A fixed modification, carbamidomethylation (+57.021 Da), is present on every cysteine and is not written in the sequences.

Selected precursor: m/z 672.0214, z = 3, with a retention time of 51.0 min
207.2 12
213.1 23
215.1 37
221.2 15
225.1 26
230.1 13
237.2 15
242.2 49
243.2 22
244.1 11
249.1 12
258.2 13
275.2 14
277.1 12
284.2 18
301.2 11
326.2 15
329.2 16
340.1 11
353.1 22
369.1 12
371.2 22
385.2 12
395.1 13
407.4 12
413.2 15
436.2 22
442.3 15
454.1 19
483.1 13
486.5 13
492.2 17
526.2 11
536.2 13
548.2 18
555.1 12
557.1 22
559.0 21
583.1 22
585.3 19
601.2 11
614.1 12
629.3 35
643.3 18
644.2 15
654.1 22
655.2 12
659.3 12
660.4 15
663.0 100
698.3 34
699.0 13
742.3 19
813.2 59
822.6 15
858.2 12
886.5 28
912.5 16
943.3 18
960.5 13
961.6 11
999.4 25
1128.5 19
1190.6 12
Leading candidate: ELQTFAPDLSVALHYGPR 99%
Precursor error: +5.2 ppm | Explained intensity: 45% | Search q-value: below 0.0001 | Neutral mass: 2013.042 Da | Residues the ladder does not order: T4-F5, P7-D8, G16-R18
Annotated peaks: y3 = 329.2, y4 = 492.2, y5 = 629.3, y6 = 742.3, y7 = 813.2, y7++ = 407.4, y8 = 912.5, y9 = 999.4, y10++ = 557.1, y12++ = 663.0, y13++ = 698.3, y15++ = 822.6, y16++ = 886.5, y17++ = 943.3, b3 = 371.2, b2-H2O = 225.1, b3-H2O = 353.1, b4-H2O = 454.1, a2 = 215.1, b11++ or b5-H2O = 601.2

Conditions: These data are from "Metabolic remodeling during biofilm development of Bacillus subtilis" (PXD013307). The sample was obtained from Bacillus subtilis subsp. subtilis NCIB 3610 = ATCC 6051 = DSM 10. Recorded for this sample: strain: NCIB 3610; material: pellicle biofilm cells; time: 28 h. The peptides come from proteins digested with trypsin. Method used for fragmentation: HCD. Fragments were measured at unit resolution, so match them within 0.5 m/z.